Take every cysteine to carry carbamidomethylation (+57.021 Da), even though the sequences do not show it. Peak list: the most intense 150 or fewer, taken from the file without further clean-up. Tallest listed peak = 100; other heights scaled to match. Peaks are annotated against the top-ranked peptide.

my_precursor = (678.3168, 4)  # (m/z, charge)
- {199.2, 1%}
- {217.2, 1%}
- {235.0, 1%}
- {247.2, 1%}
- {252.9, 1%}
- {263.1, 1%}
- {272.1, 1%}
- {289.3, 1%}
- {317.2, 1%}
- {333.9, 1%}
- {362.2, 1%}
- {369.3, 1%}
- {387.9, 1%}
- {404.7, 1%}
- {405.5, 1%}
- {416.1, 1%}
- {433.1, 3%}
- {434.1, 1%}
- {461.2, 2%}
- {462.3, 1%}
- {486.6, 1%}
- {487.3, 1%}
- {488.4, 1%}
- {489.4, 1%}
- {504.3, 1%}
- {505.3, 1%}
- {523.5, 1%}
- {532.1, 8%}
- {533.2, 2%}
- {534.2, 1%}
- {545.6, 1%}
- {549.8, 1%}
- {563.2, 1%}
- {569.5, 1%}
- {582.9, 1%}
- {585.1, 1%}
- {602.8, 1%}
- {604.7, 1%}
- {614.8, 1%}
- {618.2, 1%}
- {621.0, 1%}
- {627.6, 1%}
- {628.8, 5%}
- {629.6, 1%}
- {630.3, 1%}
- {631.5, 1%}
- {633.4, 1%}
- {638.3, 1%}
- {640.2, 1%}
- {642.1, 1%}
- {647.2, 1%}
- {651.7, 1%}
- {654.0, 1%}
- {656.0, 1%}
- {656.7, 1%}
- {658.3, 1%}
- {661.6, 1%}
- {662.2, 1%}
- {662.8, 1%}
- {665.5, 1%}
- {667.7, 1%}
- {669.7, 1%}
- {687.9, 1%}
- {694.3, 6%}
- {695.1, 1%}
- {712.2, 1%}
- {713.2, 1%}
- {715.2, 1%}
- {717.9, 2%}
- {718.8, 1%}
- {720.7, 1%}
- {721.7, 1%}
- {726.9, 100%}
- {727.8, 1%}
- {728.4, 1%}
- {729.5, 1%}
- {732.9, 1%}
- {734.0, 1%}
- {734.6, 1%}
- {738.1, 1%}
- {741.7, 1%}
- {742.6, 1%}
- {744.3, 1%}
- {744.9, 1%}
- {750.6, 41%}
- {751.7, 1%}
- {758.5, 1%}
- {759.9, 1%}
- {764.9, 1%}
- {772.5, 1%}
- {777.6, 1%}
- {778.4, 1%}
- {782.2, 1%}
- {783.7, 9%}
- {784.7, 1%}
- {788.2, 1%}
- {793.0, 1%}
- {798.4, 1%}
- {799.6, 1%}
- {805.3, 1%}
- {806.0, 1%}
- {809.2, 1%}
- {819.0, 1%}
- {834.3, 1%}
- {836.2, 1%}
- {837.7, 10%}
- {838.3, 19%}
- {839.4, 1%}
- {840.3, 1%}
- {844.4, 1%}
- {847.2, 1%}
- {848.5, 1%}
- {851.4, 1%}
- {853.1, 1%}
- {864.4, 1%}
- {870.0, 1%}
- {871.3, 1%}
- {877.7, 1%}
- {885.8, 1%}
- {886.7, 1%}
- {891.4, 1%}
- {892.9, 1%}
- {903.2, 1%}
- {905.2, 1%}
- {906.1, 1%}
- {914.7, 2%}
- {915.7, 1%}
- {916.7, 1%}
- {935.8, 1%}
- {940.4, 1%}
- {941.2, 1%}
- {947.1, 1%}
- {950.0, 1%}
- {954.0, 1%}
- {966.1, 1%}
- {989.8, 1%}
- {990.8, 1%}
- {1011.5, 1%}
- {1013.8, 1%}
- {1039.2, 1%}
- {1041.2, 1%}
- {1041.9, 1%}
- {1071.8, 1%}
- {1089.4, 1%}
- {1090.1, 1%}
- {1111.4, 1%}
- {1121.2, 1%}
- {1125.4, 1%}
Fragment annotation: b_4 461.2, b_4 13C 462.3, b_5 532.1, b_5 13C 533.2, y_19³⁺ 726.9, y_20³⁺ 750.6, y_21³⁺ 783.7, y_22³⁺ 837.7
What it could be: {"VVYVAPPRPPS(ph)PVREGSEEGSS(ph)PR selected as M+1": "40%", "VVYVAPPRPPSPVREGS(ph)EEGSS(ph)PR selected as M+1": "20%", "VVYVAPPRPPSPVREGSEEGS(ph)S(ph)PR selected as M+1": "15%", "VVYVAPPRPPS(ph)PVREGSEEGS(ph)SPR selected as M+1": "10%", "anything else": "15%"}
Positional isomers that this scan does not fully resolve.

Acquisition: Sample: Arabidopsis thaliana. Sample conditions: material: guard cell protoplasts; extract: phosphopeptides (HAMMOC enrichment). The digest was prepared with trypsin. Which instrument? LTQ Orbitrap. Fragment masses are of low resolution, good to about 0.5 m/z.